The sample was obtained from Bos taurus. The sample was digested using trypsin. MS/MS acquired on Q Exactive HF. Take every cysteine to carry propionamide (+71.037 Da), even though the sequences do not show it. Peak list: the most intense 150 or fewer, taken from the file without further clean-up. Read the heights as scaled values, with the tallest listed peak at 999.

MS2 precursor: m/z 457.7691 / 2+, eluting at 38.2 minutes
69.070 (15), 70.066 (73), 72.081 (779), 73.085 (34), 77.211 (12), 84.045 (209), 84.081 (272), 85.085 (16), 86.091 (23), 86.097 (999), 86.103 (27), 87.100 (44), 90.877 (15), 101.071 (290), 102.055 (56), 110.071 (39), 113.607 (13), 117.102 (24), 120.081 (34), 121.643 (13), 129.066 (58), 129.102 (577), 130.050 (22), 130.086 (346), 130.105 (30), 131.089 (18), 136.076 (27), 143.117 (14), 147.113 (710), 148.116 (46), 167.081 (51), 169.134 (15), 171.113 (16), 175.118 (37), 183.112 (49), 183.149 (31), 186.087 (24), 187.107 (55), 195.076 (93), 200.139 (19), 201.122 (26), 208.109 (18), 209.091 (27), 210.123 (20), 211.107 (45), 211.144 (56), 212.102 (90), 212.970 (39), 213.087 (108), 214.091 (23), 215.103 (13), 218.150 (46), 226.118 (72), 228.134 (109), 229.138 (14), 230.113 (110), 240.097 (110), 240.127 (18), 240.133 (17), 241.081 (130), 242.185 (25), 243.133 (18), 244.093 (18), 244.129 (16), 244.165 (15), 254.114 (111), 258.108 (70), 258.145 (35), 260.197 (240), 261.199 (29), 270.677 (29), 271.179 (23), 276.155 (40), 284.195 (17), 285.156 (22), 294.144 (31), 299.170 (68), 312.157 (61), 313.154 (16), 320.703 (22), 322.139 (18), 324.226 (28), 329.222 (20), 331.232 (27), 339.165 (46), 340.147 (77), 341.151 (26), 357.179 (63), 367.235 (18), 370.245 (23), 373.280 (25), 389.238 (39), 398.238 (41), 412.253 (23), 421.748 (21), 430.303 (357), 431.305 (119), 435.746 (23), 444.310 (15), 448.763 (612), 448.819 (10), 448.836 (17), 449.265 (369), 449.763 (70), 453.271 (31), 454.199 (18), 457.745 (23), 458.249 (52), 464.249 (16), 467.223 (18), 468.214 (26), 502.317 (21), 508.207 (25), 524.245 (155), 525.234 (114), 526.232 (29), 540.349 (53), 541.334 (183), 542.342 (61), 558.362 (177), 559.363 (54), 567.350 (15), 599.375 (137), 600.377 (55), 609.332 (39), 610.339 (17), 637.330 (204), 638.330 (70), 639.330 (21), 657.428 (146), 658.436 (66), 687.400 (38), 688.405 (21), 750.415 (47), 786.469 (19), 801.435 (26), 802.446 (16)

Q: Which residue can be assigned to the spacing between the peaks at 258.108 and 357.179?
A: A residue mass of 99.068, that of valine (V), matches the observed gap of 99.071.

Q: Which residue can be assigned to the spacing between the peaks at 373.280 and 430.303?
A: The peaks are 57.023 apart, matching glycine (G) with residue mass 57.021.

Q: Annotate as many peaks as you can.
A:
72.08 V immonium
73.09 V immonium M+1
84.05 E-H2O immonium
84.08 K-NH3 immonium
85.09 K-NH3 immonium M+1
86.10 L/I immonium
87.10 L/I immonium M+1
101.07 a1
102.06 E immonium
129.10 y1-H2O
130.09 y1-NH3
130.11 y1-H2O M+1
131.09 y1-NH3 M+1
143.12 internal GL-CO
147.11 y1
148.12 y1 M+1
171.11 internal GL
186.09 internal QG
200.14 internal VQ-CO
228.13 internal VQ
229.14 internal VQ M+1
230.11 a2
240.10 b2-H2O
241.08 b2-NH3
242.19 y2-H2O
258.11 b2
260.20 y2
261.20 y2 M+1
284.20 internal GLI
285.16 internal VQG
299.17 internal QGL
320.70 y6-NH3 2+
329.22 y6 2+
339.17 b3-H2O
340.15 b3-NH3
341.15 b3-NH3 M+1
357.18 b3
373.28 y3
398.24 internal VQGL
412.25 internal QGLI
430.30 y4
431.31 y4 M+1
448.76 prec-H2O 2+
449.27 prec-H2O 2+ M+1
449.76 prec-H2O 2+ M+2
467.22 b4-H2O
468.21 b4-NH3
524.25 b5-H2O
525.23 b5-NH3
526.23 b5-NH3 M+1
541.33 y5-NH3
542.34 y5-NH3 M+1
558.36 y5
559.36 y5 M+1
637.33 b6-H2O
638.33 b6-H2O M+1
639.33 b6-H2O M+2
657.43 y6
658.44 y6 M+1
750.42 b7-H2O
786.47 y7

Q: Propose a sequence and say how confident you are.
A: QEVQGLIK
Reliability: 99%